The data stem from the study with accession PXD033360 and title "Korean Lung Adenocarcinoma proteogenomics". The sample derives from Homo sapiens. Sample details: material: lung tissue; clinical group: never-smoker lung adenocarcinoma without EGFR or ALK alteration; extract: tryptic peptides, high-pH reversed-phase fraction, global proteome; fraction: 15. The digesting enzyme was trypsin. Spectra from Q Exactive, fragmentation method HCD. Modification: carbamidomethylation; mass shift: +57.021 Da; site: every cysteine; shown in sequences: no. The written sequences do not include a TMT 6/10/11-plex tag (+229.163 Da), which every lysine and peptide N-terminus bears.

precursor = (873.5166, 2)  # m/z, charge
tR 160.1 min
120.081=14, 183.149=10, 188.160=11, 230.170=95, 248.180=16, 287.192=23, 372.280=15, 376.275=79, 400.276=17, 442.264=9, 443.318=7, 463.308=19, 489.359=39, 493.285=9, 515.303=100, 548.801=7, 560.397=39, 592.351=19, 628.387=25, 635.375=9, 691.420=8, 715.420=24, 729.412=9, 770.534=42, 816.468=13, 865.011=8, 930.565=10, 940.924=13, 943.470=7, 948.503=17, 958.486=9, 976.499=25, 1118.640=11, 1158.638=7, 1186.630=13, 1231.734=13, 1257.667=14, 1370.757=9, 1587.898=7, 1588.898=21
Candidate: GLDLSTCPIALK
Est. probability: 0.99
Mods: only the fixed ones
Formula: C72[13C]8H138N16[15N]2O22S
Theoretical neutral mass: 1745.0163 Da
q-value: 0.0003
From protein: Telomerase protein component 1 (TEP1, Q99973)
Position in protein: 165-176
Taxon: Homo sapiens
Stretches of unproven order: P8-I9
Matched peaks:
230.170 intact tag
287.192 b(1)
372.280 a(2)
376.275 y(1)
400.276 b(2)
489.359 y(2)
515.303 b(3)
560.397 y(3)
628.387 b(4)
715.420 b(5)
770.534 y(5)
816.468 b(6)
930.565 y(6)
948.503 a(7)
958.486 b(7)-H2O
976.499 b(7)
1118.640 y(8)
1158.638 a(9)
1186.630 b(9)
1231.734 y(9)
1257.667 b(10)
1370.757 b(11)